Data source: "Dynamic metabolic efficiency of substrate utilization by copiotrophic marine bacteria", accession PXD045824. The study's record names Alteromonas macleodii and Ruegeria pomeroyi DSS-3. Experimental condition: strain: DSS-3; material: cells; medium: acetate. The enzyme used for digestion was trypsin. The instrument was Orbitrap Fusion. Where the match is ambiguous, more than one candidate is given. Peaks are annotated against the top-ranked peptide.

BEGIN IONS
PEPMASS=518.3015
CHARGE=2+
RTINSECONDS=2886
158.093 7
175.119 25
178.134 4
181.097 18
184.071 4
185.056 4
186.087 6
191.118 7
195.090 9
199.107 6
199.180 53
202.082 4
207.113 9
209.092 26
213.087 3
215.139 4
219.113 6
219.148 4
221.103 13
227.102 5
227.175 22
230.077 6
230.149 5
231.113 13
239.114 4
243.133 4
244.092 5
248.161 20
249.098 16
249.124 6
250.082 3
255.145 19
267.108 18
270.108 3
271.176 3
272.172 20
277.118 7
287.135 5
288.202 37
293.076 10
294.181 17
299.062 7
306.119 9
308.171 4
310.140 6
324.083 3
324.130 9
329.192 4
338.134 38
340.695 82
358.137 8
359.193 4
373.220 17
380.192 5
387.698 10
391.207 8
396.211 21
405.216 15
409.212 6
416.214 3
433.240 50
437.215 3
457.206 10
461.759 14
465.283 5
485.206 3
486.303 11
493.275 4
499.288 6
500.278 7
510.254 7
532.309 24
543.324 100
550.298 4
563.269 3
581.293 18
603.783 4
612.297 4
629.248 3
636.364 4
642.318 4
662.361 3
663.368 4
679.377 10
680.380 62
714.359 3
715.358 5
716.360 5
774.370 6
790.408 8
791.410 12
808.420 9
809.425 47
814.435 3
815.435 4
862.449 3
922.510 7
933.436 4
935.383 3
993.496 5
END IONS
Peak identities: 158.093 -> y(1)-NH3, 175.119 -> y(1), 181.097 -> int TP-H2O, 199.107 -> int TP, 199.180 -> a(2), 215.139 -> int IT, 227.175 -> b(2), 239.114 -> int EH-CO, 243.133 -> int LE, 249.098 -> int EH-H2O, 255.145 -> y(2)-NH3, 267.108 -> int EH, 272.172 -> y(2), 306.119 -> int EHG-H2O, 308.171 -> int HGI, 324.130 -> int EHG, 340.695 -> y(6)^2+, 373.220 -> y(3), 380.192 -> int LEH, 396.211 -> y(7)-H2O^2+, 405.216 -> y(7)^2+, 437.215 -> int LEHG, 461.759 -> y(8)^2+, 465.283 -> a(4), 486.303 -> y(4), 493.275 -> b(4), 543.324 -> y(5), 550.298 -> b(5), 680.380 -> y(6), 791.410 -> y(7)-H2O, 809.425 -> y(7), 922.510 -> y(8)
Best hit: LLEHGITPR
Assignment confidence: 99%
PTMs: none
Monoisotopic mass: 1034.5873 Da
Precursor error: +1.1 ppm
Intensity explained: 53%
Bond coverage: 8 of 8
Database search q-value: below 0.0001
Protein's organism: Ruegeria pomeroyi
Observed mass: 1034.588 Da